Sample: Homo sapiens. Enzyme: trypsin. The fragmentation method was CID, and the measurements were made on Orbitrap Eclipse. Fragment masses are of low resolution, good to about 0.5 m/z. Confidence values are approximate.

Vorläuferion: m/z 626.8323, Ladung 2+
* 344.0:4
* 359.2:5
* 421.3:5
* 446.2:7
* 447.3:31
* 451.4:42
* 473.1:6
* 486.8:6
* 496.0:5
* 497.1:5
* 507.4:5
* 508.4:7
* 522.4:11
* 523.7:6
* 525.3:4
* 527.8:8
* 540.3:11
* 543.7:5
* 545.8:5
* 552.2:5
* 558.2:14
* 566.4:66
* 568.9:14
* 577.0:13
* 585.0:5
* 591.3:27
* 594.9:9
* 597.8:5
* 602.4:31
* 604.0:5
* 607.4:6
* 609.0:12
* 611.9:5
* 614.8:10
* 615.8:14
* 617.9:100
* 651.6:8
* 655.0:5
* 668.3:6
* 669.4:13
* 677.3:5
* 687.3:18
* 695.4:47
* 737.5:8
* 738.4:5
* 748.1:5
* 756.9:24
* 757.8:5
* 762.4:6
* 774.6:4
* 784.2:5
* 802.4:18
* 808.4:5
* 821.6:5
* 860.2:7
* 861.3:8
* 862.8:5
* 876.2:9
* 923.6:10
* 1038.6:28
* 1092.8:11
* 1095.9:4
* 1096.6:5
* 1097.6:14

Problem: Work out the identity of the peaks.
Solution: 451.4 y1 +K(+304.21) | 566.4 y2 +D | 695.4 y3 +E | 808.4 y4 +L | 923.6 y5 +D | 1038.6 y6 +D | 558.2 b5 | 687.3 b6 +E | 802.4 b7 +D | 677.3 y3-H2O | 540.3 b5-H2O | 669.4 b6-H2O | 617.9 precursor-H2O^2

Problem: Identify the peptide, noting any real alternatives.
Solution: TIDDLEDK(+304.21) - secure, 99%

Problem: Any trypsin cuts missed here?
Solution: Missed sites: 0.